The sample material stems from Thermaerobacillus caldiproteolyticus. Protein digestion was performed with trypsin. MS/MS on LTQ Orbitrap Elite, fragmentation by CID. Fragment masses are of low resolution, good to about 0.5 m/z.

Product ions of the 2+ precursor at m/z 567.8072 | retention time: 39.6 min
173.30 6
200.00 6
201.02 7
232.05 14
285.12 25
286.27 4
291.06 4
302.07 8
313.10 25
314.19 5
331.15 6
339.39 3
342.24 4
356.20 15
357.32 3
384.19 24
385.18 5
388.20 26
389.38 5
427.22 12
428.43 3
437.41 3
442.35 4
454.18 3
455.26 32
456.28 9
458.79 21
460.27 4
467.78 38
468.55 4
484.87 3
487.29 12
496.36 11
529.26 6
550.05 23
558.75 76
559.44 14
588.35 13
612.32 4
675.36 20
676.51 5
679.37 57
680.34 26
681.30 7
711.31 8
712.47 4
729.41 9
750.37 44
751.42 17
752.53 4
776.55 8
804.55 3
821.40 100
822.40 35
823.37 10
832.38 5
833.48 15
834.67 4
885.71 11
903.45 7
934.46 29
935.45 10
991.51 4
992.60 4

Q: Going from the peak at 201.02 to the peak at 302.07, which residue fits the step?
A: Difference 101.05, in line with threonine (T) (residue mass 101.05).

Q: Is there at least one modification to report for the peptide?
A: Modifications to report: none.

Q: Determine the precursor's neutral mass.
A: Computed: 1133.600 Da. Method: (m/z − 1.00728) × 2.

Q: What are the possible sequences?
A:
* SITGTSTVGVGR (99%)

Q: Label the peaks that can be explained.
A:
y2: 232.05
y4: 388.20
y5: 487.29
y6: 588.35
y7: 675.36
y9: 833.48
y10: 934.46
y10++: 467.78
b2: 201.02
b3: 302.07
b5: 460.27
b10: 903.45
y3-H2O: 313.10
y10-H2O++: 458.79
b5-H2O: 442.35
b6-H2O: 529.26
b8-H2O: 729.41
precursor-H2O++: 558.75
y4 isotope: 389.38
y7 isotope: 676.51
y9 isotope: 834.67
y10 isotope: 935.45

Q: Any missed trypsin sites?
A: It has none.